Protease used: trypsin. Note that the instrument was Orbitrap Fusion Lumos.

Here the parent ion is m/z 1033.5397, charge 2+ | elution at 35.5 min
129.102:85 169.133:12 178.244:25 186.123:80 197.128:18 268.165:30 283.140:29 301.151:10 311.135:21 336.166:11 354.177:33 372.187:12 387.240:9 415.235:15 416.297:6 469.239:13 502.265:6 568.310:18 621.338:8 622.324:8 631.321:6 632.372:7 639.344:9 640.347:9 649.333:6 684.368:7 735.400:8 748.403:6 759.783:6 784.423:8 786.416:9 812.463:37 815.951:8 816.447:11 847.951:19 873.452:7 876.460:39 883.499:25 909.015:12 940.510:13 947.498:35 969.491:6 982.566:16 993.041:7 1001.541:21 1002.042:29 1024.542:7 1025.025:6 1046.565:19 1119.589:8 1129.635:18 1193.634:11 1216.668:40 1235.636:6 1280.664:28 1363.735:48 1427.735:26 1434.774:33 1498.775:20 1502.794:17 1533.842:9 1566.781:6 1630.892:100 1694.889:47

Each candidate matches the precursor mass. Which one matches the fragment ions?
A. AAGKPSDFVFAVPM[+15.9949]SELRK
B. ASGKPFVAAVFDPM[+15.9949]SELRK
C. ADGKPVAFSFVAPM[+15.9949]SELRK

C
Matched b and y ions by option: 6 for A, 4 for B and 19 for C.

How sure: 99%
Annotation: y3 at 416.297, y5 at 632.372, y7 at 876.460, y8 at 947.498, y9 at 1046.565, y10 at 1193.634, y11 at 1280.664, y12 at 1427.735, y13 at 1498.775, y15 at 1694.889, y15²⁺ at 847.951, y17²⁺ at 940.510, b4 at 372.187, b5 at 469.239, b6 at 568.310, b7 at 639.344, b8 at 786.416, b9 at 873.452, b11 at 1119.589, y1-H2O at 129.102, y7-CH4SO at 812.463, y8-CH4SO at 883.499, y9-CH4SO at 982.566, y10-CH4SO at 1129.635, y11-CH4SO at 1216.668, y12-CH4SO at 1363.735, y13-CH4SO at 1434.774, y14-CH4SO at 1533.842, y15-CH4SO at 1630.892, y15-CH4SO²⁺ at 815.951, b4-H2O at 354.177, b7-H2O at 621.338, b7-NH3 at 622.324, prec-CH4SO²⁺ at 1001.541, prec-H2O²⁺ at 1024.542, prec-NH3²⁺ at 1025.025, int(PVA) at 268.165, int(DGK) at 301.151, int(PVAF) at 415.235, int(PVAFS) at 502.265, int(PVAFSF) at 649.333, y15-CH4SO²⁺+i at 816.447, prec-CH4SO²⁺+i at 1002.042